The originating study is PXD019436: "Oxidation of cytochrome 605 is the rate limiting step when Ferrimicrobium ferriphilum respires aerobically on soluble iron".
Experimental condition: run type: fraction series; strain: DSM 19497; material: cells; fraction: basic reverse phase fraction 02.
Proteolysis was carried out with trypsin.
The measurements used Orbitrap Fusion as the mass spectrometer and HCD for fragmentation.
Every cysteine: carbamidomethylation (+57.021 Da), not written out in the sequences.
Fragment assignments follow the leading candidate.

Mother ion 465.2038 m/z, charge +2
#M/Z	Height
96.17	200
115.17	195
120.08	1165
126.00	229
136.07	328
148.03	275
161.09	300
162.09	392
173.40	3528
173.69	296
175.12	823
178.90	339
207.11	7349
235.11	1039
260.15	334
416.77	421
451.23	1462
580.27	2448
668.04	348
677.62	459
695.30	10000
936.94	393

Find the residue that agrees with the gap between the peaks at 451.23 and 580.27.
The two peaks differ by 129.04; this matches glutamate (E), residue mass 129.04.

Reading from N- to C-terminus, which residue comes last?
Arginine, R.

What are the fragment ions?
120.08	immonium F
175.12	y1
207.11	a2
235.11	b2
451.23	y3
580.27	y4
695.30	y5

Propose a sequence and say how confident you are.
SFDEFQ(deam)R (highly likely)